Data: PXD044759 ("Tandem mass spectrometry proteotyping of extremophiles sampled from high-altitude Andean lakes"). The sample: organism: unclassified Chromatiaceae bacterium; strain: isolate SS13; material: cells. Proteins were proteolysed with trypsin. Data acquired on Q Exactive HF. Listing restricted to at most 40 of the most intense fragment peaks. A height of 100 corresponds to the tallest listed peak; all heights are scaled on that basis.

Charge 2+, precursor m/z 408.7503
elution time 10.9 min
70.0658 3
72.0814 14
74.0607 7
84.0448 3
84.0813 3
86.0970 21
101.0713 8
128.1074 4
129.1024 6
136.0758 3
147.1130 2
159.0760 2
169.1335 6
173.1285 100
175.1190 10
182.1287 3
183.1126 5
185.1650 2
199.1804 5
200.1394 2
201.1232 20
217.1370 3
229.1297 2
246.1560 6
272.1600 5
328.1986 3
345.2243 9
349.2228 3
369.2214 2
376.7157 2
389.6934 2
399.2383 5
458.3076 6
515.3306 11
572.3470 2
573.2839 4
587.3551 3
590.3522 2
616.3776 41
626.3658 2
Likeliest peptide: TVTGLVAR (near certain, 99%)
Mods: none; Chemical formula: C35H65N11O11; Monoisotopic mass: 815.4865 Da; Matched intensity: 78%; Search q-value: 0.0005; Neutral mass: 815.486 Da; Residues the ladder does not order: T1-V2
Matched peaks:
70.0658 3 (?)
72.0814 14 (imm(V))
74.0607 7 (a1)
84.0448 3 (?)
84.0813 3 (?)
86.0970 21 (imm(L/I))
101.0713 8 (?)
128.1074 4 (?)
129.1024 6 (?)
136.0758 3 (?)
147.1130 2 (?)
159.0760 2 (internal-TG)
169.1335 6 (?)
173.1285 100 (a2)
175.1190 10 (y1)
182.1287 3 (?)
183.1126 5 (b2-H2O)
185.1650 2 (?)
199.1804 5 (?)
200.1394 2 (?)
201.1232 20 (b2)
217.1370 3 (?)
229.1297 2 (y2-NH3)
246.1560 6 (y2)
272.1600 5 (internal-TGL)
328.1986 3 (y3-NH3)
345.2243 9 (y3)
349.2228 3 (y7-H2O²⁺)
369.2214 2 (?)
376.7157 2 (?)
389.6934 2 (?)
399.2383 5 (?)
458.3076 6 (y4)
515.3306 11 (y5)
572.3470 2 (?)
573.2839 4 (?)
587.3551 3 (?)
590.3522 2 (?)
616.3776 41 (y6)
626.3658 2 (?)